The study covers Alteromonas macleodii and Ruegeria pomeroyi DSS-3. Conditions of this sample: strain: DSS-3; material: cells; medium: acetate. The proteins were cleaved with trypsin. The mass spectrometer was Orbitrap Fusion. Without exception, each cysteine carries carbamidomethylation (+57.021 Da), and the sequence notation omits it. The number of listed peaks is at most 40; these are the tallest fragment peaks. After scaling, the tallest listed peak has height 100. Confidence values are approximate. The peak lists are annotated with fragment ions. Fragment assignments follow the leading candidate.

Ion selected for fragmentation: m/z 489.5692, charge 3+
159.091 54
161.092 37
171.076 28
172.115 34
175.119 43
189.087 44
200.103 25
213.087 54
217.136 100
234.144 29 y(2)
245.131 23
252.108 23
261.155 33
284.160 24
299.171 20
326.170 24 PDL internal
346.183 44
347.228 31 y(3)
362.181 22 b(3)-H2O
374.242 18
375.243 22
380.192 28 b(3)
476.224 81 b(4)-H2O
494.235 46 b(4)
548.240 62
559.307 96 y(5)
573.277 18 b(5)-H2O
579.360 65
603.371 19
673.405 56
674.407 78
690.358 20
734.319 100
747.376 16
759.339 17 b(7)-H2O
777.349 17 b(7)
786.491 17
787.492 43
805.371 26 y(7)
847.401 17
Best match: ELHNPADMPDLSK [secure]
Molecular formula: C62H99N17O22S
Calculated monoisotopic mass: 1465.6871 Da
Matched intensity: 28%
Cleavages seen: 7 of 12
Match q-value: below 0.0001